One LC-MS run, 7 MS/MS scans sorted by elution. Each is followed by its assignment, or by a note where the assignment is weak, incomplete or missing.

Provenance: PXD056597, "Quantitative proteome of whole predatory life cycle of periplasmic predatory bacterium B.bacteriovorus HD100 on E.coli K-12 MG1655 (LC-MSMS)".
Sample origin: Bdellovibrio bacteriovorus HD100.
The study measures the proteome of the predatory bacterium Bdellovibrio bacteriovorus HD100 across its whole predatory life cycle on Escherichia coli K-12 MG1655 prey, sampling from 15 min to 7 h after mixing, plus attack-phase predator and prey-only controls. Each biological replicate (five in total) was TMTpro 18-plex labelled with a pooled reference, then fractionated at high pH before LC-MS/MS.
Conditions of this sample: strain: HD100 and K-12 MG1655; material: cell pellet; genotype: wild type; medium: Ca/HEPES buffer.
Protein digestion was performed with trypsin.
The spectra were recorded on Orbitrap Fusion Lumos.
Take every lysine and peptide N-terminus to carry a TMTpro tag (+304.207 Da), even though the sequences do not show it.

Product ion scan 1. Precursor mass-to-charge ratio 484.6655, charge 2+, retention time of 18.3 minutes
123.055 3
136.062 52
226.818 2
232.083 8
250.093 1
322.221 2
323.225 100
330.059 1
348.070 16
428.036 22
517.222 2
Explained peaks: no ion series assigned
Peptide call: unidentified
Observed mass: 967.316 Da

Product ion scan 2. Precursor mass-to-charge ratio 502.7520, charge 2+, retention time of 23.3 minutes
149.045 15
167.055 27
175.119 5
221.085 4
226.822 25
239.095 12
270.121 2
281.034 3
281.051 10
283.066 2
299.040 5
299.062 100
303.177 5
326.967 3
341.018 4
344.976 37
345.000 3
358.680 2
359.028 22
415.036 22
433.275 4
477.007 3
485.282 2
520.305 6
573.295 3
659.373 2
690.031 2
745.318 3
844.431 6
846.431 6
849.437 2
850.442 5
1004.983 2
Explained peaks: no ion series assigned
Peptide call: unknown
Observed mass: 1003.489 Da

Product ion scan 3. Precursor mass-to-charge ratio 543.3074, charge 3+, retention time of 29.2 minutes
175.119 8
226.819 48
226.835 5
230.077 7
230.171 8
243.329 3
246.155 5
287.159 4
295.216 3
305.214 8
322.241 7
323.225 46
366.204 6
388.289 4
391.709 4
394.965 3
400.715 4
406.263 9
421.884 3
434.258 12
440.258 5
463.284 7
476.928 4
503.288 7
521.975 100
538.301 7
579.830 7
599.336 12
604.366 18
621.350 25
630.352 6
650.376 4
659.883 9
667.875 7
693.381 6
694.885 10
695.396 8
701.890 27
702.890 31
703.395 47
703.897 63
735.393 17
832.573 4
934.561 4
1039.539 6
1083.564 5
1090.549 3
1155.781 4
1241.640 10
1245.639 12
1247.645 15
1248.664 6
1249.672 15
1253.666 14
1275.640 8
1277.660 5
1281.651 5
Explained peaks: no ion series assigned
Peptide call: no reliable match
Observed mass: 1626.900 Da

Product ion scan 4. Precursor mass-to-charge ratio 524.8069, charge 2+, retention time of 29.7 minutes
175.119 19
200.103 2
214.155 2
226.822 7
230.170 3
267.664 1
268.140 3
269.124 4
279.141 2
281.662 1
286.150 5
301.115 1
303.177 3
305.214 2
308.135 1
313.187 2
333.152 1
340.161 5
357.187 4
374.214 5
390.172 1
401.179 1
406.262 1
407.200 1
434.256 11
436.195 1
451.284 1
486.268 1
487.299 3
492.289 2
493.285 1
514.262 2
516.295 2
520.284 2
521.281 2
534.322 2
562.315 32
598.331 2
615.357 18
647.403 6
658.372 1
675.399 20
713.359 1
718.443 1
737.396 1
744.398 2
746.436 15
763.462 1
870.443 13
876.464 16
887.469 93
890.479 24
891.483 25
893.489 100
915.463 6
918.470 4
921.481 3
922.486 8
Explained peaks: no ion series assigned
Peptide call: not identified
Observed mass: 1047.599 Da

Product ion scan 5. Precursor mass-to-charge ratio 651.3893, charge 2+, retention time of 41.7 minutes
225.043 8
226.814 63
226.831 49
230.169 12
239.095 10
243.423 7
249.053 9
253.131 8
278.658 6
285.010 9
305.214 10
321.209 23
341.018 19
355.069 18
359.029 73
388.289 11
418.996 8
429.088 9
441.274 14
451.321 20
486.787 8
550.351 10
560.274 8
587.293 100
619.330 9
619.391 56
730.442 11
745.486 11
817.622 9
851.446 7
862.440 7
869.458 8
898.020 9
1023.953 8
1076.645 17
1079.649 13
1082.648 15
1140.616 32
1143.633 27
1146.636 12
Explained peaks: no ion series assigned
Peptide call: no peptide assigned
Observed mass: 1300.764 Da

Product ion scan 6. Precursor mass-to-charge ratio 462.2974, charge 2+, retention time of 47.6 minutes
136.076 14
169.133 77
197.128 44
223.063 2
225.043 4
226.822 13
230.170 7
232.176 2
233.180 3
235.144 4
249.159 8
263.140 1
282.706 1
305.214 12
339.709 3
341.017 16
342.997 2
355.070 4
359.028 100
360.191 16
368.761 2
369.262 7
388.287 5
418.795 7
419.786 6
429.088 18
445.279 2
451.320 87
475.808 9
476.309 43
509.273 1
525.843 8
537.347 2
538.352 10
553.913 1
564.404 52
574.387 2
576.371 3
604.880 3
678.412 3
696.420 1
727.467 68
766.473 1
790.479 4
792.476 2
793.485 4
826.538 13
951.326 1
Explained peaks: no ion series assigned
Peptide call: no peptide assigned
Observed mass: 922.580 Da

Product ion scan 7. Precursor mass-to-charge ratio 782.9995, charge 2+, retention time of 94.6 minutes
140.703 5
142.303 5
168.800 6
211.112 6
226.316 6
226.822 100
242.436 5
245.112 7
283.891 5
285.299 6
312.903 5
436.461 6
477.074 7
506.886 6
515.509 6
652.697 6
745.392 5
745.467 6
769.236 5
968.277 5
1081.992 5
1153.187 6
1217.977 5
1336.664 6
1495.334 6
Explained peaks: no ion series assigned
Peptide call: unknown
Observed mass: 1563.984 Da